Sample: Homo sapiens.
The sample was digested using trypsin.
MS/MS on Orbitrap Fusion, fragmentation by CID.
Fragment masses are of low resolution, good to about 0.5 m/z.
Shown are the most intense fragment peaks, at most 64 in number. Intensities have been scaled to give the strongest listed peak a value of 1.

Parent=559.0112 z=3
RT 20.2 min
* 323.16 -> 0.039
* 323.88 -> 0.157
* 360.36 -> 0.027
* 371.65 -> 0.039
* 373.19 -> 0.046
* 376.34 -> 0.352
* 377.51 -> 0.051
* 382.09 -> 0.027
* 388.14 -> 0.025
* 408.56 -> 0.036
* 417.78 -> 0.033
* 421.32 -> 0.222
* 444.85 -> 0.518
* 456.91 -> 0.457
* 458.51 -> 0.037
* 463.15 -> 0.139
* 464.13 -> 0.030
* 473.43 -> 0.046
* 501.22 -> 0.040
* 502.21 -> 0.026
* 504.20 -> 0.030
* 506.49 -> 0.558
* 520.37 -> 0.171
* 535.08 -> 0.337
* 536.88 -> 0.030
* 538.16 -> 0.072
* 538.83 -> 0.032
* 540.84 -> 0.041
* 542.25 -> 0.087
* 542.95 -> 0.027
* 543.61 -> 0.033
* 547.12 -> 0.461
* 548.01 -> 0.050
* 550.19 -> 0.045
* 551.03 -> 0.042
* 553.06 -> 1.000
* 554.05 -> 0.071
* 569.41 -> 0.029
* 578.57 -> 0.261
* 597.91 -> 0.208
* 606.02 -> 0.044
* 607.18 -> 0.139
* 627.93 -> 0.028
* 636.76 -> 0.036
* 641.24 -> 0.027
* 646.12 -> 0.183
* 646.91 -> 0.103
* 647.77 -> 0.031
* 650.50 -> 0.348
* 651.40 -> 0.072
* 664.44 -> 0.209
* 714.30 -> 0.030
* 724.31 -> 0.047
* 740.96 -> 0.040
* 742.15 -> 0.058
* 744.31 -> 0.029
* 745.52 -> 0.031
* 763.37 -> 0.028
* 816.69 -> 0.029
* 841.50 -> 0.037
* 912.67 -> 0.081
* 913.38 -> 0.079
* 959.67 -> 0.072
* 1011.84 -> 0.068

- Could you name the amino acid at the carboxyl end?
  K, that is, lysine.

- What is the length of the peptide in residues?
  Residue count: 13.

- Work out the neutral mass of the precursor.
  It is 1674.012 Da, since (m/z − 1.00728) × 3 gives that value.

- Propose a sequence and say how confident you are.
  (+229.16)-LQATVVAVGSGSK(+229.16) [almost certain, 99%]

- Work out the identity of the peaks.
  m/z 376.34: y1
m/z 377.51: y1 iso1
m/z 417.78: y7^2
m/z 421.32: b6^2
m/z 456.91: b7^2
m/z 463.15: y2
m/z 464.13: y2 iso1
m/z 506.49: b8^2
m/z 520.37: y3
m/z 535.08: b9^2
m/z 542.25: b3
m/z 553.06: precursor-H2O^3
m/z 578.57: b10^2
m/z 597.91: b11-H2O^2
m/z 607.18: b11^2 or y4
m/z 650.50: b12^2
m/z 664.44: y5
m/z 763.37: y6
m/z 841.50: b6
m/z 912.67: b7

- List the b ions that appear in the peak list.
  b3, b6, b7, b8, b9, b10 and b12.

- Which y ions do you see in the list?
  y1, y2, y3, y5, y6 and y7.

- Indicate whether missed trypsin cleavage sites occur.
  None.